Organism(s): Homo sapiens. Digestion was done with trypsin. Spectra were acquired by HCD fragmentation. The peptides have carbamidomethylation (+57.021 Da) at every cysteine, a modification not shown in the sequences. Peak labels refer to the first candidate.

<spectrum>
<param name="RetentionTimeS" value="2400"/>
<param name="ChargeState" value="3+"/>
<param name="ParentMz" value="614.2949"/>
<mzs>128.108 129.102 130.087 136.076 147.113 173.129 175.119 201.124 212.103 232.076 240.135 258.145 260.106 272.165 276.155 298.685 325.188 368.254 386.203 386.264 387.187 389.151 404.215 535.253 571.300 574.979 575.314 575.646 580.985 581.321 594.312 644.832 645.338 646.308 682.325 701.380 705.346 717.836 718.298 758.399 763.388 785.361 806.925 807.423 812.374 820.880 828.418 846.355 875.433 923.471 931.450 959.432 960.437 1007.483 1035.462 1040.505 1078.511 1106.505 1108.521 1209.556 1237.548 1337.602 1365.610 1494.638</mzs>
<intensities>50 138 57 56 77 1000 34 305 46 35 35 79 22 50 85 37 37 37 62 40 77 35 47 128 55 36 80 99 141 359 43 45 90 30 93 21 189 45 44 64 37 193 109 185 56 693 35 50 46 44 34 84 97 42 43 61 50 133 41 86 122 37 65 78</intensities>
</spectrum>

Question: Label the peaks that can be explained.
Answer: 147.113 (y1 +K), 276.155 (y2 +E), 404.215 (y3 +Q), 535.253 (y4 +M), 682.325 (y5 +F), 923.471 (y7 +QL), 705.346 (y12^2), 785.361 (y13^2 +C), 820.880 (y14^2 +A), 201.124 (b2 +TV), 129.102 (y1-H2O), 130.087 (y1-NH3), 258.145 (y2-H2O), 386.203 (y3-H2O), 387.187 (y3-NH3), 812.374 (y14-NH3^2), 173.129 (a2), 232.076 (int(AC)), 260.106 (int(MQ)), 389.151 (int(MQE))

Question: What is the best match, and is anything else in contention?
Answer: TVACGGTRDQLFMQEK (almost certain)

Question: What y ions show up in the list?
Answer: y1, y2, y3, y4, y5, y7, y12, y13 and y14.

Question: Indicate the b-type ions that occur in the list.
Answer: b2.

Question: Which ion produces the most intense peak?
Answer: The signal at m/z 173.129 is annotated a2: the first 2 residues (TV), charge 1+, minus CO.

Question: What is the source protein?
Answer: Myb-related protein B (MYBL2, P10244), residues 665 to 680.